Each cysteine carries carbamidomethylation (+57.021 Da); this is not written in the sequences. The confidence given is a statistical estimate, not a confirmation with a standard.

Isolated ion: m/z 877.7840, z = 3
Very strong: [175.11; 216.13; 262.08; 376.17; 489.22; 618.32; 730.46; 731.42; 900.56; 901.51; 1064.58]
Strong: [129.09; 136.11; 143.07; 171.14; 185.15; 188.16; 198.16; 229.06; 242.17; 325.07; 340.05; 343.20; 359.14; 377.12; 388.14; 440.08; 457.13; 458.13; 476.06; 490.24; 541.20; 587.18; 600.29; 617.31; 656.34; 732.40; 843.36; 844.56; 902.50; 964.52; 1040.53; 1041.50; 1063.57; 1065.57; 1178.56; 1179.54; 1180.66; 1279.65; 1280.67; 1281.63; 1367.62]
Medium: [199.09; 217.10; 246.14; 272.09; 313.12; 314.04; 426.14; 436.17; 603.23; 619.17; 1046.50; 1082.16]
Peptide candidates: {"GGNQLAYLDSGATSQKPLQVLDAER": "90%"}
Modifications: none | Mass error: +0.1 ppm | Intensity explained: 21% | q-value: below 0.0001 | Taxon: Mycolicibacterium smegmatis | Precursor neutral mass: 2630.330 Da
What each peak is:
136.11,imm(Y)
175.11,y_1
188.16,y_3^2+
229.06,b_3
340.05,b_4-NH3
541.20,b_6
603.23,y_5
901.51,b_18^2+
964.52,y_18^2+
1040.53,y_9
1041.50,y_9 iso1
1046.50,y_19^2+
1279.65,y_11-NH3

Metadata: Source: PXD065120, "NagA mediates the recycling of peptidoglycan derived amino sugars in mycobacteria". The sample material stems from Mycolicibacterium smegmatis. The peptides come from proteins digested with trypsin. The experiment used Orbitrap Fusion as its mass spectrometer. Low-resolution MS/MS; allow 0.5 m/z on fragment masses.